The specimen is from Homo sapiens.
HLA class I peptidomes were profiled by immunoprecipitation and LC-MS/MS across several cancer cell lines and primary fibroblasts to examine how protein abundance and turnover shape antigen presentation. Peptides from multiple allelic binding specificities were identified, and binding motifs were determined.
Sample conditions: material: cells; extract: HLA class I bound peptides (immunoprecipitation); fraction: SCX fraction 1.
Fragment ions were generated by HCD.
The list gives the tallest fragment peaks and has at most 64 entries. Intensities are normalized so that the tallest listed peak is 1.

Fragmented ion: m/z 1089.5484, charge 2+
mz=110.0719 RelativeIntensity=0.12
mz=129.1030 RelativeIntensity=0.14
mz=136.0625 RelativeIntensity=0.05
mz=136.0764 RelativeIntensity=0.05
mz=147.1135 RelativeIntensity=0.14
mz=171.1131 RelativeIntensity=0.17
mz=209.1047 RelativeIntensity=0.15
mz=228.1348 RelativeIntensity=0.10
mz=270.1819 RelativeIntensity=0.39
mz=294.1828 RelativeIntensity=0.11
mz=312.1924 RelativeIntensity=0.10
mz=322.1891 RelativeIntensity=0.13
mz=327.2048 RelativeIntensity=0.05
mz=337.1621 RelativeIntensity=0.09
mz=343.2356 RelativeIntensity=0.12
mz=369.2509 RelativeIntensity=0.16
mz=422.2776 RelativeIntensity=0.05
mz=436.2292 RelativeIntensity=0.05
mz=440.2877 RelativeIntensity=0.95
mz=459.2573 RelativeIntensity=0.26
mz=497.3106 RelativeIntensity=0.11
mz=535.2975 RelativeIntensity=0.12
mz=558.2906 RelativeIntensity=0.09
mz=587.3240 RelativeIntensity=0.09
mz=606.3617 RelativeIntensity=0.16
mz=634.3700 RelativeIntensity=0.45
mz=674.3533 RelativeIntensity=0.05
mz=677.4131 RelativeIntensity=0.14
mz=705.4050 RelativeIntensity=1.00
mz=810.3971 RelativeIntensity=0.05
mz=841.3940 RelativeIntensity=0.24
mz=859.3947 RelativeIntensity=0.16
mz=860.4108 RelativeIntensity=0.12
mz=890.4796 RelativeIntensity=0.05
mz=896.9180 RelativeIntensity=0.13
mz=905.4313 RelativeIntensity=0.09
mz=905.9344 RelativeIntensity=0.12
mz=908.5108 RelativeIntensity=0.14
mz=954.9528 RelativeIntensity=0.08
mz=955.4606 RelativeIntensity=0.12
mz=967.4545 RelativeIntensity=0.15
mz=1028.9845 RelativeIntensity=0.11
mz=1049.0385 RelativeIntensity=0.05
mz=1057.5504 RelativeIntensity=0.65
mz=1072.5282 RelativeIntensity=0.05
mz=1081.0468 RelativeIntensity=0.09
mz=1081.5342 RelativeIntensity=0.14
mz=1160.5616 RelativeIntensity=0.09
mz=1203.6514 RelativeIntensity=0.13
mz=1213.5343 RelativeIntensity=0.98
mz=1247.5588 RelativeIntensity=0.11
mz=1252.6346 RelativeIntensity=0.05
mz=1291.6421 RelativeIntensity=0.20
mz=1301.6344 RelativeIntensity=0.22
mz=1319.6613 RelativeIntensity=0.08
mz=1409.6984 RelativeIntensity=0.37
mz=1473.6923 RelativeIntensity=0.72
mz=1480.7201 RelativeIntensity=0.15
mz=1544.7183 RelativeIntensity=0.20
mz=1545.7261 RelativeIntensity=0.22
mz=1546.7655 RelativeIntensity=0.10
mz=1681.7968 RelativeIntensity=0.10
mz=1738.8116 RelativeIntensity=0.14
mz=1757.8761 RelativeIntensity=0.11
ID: VAVVQHAPSESVDNASM(+15.99)PPVK [firm, 99%]
Modifications: oxidation on M17 | Formula: C93H152N26O32S | Theoretical neutral mass: 2177.0787 Da | Precursor error: +1.6 ppm | Matched intensity: 68% | Neutral mass: 2177.082 Da | Residues the ladder does not order: V1-A2, P8-E10, S11-D13, N14-A15, P19-V20
Identified fragments:
110.0719  imm. H
129.1030  y1-H2O
147.1135  y1
171.1131  b2
209.1047  internal HA
228.1348  internal VQ
270.1819  b3
294.1828  internal PPV
327.2048  internal VVQ
337.1621  internal QHA
343.2356  y3
369.2509  b4
422.2776  y4-H2O
436.2292  internal VQHA
440.2877  y4
497.3106  b5
587.3240  y5
634.3700  b6
674.3533  y6
677.4131  a7
705.4050  b7
841.3940  y16 2+
896.9180  y17-NH3 2+
905.4313  y17 2+
905.9344  y17 2+ M+1
954.9528  y18 2+
955.4606  y18 2+ M+1
1057.5504  p-CH4SO 2+
1081.0468  p-NH3 2+
1160.5616  y11
1301.6344  b13-H2O
1319.6613  b13
1409.6984  y14-CH4SO
1473.6923  y14
1544.7183  y15
1545.7261  y15 M+1
1681.7968  y16
1738.8116  b17